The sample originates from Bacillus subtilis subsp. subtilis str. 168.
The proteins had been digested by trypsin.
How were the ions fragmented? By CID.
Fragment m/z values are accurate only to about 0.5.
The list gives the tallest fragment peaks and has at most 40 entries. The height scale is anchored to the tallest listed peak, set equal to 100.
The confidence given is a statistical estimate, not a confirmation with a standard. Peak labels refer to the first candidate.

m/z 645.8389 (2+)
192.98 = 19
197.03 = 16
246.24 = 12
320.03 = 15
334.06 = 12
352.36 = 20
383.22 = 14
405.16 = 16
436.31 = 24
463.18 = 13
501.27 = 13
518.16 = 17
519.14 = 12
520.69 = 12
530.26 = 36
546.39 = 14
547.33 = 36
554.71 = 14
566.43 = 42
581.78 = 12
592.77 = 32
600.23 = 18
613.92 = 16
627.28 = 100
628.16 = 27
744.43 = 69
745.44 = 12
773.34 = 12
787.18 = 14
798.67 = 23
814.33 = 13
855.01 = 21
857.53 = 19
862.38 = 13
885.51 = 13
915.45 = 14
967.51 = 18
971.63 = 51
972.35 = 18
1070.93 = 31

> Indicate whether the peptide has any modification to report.
Modifications to report: none.

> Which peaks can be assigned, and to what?
y3: 405.16
y4: 518.16
y6: 744.43
y7: 857.53
y8: 971.63
y9: 1070.93
b3: 320.03
b5: 547.33
b7: 773.34
y4-NH3: 501.27
b5-NH3: 530.26
b6-NH3: 627.28
a2: 192.98
b6-NH3 M+1: 628.16
y6 M+1: 745.44

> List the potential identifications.
GYVNLPELTER
Confidence in the match: 0.99
Alternative assignments: none in contention

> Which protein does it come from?
Plipastatin synthase subunit D (ppsD, P94459), residues 2881 to 2891.

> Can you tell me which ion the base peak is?
Peak at m/z 627.28, assigned b6-NH3: the first 6 residues (GYVNLP), charge 1+ after loss of ammonia.

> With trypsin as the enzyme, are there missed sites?
No missed cleavages.